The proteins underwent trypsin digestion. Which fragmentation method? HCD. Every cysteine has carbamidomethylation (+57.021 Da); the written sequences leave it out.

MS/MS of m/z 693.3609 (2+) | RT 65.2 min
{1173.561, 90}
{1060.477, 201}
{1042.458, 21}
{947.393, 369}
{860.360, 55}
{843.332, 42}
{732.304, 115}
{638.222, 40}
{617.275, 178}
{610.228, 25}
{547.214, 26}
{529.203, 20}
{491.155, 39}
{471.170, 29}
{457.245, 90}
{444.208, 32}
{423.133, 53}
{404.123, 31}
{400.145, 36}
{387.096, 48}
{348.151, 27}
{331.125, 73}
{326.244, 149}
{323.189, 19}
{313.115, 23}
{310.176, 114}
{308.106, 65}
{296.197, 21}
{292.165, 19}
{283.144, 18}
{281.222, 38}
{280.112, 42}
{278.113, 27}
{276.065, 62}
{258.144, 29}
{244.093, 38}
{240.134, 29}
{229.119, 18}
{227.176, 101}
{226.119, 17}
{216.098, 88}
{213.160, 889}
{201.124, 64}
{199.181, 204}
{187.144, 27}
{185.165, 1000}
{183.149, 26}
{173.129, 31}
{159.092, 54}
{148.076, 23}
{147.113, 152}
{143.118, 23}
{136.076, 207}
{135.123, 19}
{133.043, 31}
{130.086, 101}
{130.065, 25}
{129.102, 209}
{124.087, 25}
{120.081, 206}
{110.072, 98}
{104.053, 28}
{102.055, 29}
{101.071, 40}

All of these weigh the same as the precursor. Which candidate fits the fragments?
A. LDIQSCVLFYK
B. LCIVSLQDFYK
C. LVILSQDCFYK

C - LVILSQDCFYK. Count the b and y ions that match: 4 for A, 3 for B and 11 for C.

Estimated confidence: 99%
What each peak is: immonium Q 101.071, immonium F 120.081, y1-H2O 129.102, y1-NH3 130.086, immonium C(cam) 133.043, immonium Y 136.076, y1 147.113, int LS-CO 173.129, a2 185.165, int IL-CO 199.181, int LS 201.124, b2 213.160, int SQ 216.098, int IL 227.176, int QD 244.093, int DC 276.065, int CF-CO 280.112, y2-H2O 292.165, int CF 308.106, y2 310.176, int SQD-H2O 313.115, b3 326.244, int SQD 331.125, int QDC 404.123, int DCF 423.133, int LSQD 444.208, y3 457.245, int CFY 471.170, int SQDC 491.155, y4 617.275, y5 732.304, y6-NH3 843.332, y6 860.360, y7 947.393, y8-H2O 1042.458, y8 1060.477, y9 1173.561